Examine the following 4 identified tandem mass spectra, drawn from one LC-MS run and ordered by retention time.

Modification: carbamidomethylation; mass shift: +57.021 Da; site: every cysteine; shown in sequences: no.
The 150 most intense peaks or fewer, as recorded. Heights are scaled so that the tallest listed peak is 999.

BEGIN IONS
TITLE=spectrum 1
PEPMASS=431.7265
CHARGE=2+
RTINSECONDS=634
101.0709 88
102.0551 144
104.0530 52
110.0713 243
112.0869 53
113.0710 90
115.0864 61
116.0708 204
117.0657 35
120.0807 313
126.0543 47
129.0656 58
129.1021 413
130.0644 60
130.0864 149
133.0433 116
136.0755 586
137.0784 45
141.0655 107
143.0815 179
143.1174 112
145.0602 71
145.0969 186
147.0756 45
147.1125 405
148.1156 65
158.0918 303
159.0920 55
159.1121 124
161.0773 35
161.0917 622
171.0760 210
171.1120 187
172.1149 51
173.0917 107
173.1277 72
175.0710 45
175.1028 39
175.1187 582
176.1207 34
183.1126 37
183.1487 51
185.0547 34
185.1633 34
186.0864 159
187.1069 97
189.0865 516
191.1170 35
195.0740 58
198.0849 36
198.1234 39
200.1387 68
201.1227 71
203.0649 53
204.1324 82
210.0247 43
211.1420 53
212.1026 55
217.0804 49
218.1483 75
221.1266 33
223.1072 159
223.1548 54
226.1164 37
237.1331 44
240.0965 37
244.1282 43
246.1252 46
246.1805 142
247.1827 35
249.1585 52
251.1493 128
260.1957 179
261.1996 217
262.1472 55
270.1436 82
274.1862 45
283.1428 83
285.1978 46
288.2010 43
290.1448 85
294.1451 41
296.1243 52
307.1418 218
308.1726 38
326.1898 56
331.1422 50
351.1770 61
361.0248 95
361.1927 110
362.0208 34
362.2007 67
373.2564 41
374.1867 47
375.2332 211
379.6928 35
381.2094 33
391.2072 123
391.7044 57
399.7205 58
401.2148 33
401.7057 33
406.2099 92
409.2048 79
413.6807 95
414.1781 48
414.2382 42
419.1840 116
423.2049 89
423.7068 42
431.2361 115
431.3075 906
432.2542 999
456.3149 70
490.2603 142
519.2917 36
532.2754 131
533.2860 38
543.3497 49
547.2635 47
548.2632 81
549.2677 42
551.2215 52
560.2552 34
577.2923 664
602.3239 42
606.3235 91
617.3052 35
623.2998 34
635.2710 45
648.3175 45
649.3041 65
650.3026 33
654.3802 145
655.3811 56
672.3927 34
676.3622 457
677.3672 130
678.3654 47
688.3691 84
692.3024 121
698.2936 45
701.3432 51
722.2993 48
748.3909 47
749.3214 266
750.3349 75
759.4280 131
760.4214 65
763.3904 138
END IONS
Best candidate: NAASLVCK - strong, 90%
Theoretical neutral mass: 861.4378 Da | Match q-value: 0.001 | Precursor neutral mass: 861.438 Da
Fragment ions:
129.1021: y1-H2O
130.0864: y1-NH3
133.0433: immonium C(cam)
147.1125: y1
148.1156: y1+i
158.0918: a2
186.0864: b2
240.0965: b3-NH3
307.1418: y2
406.2099: y3
519.2917: y4
606.3235: y5
748.3909: y7
Likely also present: LGCIEDR (2+), giving b2 171.1120, y1 175.1187, y2 290.1448, b3 331.1422, y3 419.1840, y5 692.3024, y6 749.3214

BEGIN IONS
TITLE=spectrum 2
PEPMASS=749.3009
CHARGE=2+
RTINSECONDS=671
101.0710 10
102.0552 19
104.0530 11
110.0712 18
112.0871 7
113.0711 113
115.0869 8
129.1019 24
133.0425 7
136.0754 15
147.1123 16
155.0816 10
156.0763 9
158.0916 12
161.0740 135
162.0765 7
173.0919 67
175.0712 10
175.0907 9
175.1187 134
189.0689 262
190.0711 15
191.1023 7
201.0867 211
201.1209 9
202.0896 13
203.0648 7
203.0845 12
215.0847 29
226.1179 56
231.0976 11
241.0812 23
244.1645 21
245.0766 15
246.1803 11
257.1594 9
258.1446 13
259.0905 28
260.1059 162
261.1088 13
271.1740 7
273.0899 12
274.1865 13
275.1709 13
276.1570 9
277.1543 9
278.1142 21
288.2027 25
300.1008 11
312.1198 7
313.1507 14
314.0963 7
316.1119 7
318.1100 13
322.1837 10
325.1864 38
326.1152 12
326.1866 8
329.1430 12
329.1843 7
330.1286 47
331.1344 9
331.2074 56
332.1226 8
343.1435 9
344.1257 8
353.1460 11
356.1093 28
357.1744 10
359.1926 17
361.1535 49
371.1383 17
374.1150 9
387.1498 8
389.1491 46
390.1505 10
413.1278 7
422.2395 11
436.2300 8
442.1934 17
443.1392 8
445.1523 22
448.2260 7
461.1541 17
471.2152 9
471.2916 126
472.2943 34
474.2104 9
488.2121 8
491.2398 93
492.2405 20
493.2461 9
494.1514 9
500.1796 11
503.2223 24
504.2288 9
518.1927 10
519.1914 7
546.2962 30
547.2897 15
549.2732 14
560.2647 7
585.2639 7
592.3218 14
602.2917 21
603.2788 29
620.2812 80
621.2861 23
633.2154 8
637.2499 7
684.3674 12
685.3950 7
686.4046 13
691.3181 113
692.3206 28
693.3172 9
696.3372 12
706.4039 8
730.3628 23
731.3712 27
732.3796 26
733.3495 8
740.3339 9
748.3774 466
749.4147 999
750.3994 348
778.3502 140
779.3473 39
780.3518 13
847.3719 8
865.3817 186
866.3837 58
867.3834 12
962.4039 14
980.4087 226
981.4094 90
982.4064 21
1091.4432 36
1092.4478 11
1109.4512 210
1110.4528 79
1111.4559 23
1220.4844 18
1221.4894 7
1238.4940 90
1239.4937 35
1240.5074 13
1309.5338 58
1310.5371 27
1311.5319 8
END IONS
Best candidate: GMAEEDSSAECGVR - very strong, 99%
Theoretical neutral mass: 1496.5872 Da | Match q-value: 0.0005 | Precursor neutral mass: 1496.587 Da
Fragment ions:
102.0552: immonium E
104.0530: immonium M
112.0871: immonium R-NH3
133.0425: immonium C(cam)
158.0916: y1-NH3
161.0740: a2
162.0765: a2+i
173.0919: internal AE-CO
175.0712: internal SS
175.0907: internal MA-CO
175.1187: y1
189.0689: b2
190.0711: b2+i
201.0867: internal AE
202.0896: internal AE+i
203.0648: internal DS
203.0845: internal MA
231.0976: internal EE-CO
241.0812: internal EE-H2O
245.0766: internal ED
257.1594: y2-NH3
259.0905: internal EE
260.1059: b3
261.1088: b3+i
274.1865: y2
312.1198: internal AEE-H2O
330.1286: internal AEE
331.1344: internal AEE+i
331.2074: y3
361.1535: a4
371.1383: b4-H2O
389.1491: b4
390.1505: b4+i
445.1523: internal AEED
461.1541: internal EEDS
474.2104: y4-NH3
491.2398: y4
492.2405: y4+i
493.2461: y4+2i
500.1796: b5-H2O
518.1927: b5
519.1914: b5+i
620.2812: y5
621.2861: y5+i
633.2154: b6
691.3181: y6
692.3206: y6+i
778.3502: y7
779.3473: y7+i
780.3518: y7+2i
847.3719: y8-H2O
865.3817: y8
866.3837: y8+i
867.3834: y8+2i
962.4039: y9-H2O
980.4087: y9
981.4094: y9+i
982.4064: y9+2i
1091.4432: y10-H2O
1092.4478: y10-H2O+i
1109.4512: y10
1110.4528: y10+i
1111.4559: y10+2i
1220.4844: y11-H2O
1221.4894: y11-H2O+i
1238.4940: y11
1239.4937: y11+i
1240.5074: y11+2i
1309.5338: y12
1310.5371: y12+i
1311.5319: y12+2i

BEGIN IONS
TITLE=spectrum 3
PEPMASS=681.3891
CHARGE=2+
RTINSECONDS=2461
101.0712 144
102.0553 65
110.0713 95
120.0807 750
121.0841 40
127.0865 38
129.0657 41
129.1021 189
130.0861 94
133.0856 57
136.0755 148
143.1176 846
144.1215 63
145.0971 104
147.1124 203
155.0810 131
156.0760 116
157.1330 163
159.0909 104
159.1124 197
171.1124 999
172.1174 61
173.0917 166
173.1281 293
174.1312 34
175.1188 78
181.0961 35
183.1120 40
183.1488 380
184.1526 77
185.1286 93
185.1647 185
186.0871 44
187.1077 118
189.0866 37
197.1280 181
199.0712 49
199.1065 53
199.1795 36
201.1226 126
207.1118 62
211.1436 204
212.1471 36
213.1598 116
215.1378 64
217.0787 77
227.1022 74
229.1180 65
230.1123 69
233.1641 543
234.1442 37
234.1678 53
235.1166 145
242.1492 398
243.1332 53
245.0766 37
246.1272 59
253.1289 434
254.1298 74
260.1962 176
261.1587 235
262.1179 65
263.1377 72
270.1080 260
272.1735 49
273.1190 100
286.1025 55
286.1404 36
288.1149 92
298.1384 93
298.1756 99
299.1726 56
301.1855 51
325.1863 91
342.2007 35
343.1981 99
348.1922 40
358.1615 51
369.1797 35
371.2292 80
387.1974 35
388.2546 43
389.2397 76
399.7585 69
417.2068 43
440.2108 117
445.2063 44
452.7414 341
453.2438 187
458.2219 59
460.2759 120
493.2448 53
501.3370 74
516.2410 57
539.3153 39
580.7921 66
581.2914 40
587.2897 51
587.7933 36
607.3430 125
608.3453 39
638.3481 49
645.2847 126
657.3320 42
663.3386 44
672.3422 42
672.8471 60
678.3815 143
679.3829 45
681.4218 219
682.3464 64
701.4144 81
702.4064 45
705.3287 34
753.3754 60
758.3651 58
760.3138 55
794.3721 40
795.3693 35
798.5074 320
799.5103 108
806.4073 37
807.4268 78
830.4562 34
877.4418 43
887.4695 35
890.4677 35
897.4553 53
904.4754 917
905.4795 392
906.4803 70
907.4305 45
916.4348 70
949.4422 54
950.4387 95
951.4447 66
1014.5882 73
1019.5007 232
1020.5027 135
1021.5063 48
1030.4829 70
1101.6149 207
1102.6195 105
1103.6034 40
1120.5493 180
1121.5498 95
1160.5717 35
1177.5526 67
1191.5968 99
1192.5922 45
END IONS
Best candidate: IFSSEPTVLQLK - very strong, 99%
Theoretical neutral mass: 1360.7602 Da | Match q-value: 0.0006 | Precursor neutral mass: 1360.764 Da
Fragment ions:
101.0712: immonium Q
102.0553: immonium E
120.0807: immonium F
121.0841: immonium F+i
129.1021: y1-H2O
130.0861: y1-NH3
147.1124: y1
233.1641: a2
234.1678: a2+i
260.1962: y2
261.1587: b2
348.1922: b3
371.2292: y3-NH3
388.2546: y3
399.7585: y7^2
417.2068: b4-H2O
501.3370: y4
798.5074: y7
799.5103: y7+i
1014.5882: y9
1101.6149: y10
1102.6195: y10+i

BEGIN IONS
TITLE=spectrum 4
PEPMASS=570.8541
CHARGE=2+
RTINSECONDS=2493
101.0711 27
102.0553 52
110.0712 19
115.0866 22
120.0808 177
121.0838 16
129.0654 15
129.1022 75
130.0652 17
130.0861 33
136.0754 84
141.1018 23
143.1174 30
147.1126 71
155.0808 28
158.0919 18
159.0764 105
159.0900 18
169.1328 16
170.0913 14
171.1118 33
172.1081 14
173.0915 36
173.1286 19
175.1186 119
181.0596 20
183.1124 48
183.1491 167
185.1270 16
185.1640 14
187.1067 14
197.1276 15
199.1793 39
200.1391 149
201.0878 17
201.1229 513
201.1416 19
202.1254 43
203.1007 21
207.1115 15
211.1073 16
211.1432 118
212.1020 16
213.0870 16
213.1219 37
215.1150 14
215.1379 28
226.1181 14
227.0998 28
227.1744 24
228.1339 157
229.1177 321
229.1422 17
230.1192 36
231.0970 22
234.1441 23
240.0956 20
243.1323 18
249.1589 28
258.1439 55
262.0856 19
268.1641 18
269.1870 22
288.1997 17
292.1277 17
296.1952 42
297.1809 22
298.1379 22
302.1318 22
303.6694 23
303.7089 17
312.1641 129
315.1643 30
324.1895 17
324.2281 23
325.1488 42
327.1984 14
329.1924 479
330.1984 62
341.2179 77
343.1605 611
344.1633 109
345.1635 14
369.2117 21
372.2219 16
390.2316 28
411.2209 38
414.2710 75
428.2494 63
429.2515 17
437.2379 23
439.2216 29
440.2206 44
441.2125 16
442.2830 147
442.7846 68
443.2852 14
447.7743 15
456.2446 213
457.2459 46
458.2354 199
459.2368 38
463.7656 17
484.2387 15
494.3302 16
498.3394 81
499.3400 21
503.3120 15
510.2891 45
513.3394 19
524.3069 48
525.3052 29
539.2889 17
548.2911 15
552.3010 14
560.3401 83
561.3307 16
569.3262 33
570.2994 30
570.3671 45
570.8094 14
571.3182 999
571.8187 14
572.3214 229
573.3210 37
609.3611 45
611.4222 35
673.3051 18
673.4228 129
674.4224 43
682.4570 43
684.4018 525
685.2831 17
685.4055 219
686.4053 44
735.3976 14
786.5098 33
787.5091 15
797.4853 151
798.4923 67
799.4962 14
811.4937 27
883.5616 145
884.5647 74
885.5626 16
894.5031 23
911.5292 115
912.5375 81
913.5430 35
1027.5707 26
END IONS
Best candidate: TGVPIIGLGVSK - strong, 90%
Theoretical neutral mass: 1139.6914 Da | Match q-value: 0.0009 | Precursor neutral mass: 1139.694 Da
Fragment ions:
129.1022: y1-H2O
130.0861: y1-NH3
147.1126: y1
159.0764: b2
234.1441: y2
258.1439: b3
372.2219: y4-H2O
390.2316: y4
442.2830: y9^2
442.7846: y9^2+i
443.2852: y9^2+2i
503.3120: y5
560.3401: y6
673.4228: y7
674.4224: y7+i
786.5098: y8
787.5091: y8+i
883.5616: y9
884.5647: y9+i
885.5626: y9+2i

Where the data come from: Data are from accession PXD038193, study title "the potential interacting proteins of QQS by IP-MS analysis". Origin (species): Arabidopsis thaliana. Sample details: material: anthers; time: flower stage 12-15; genotype: QQS overexpression (35S:QQS-Flag); extract: anti-FLAG immunoprecipitation. Enzyme: trypsin. Spectra from LTQ, fragmentation method HCD.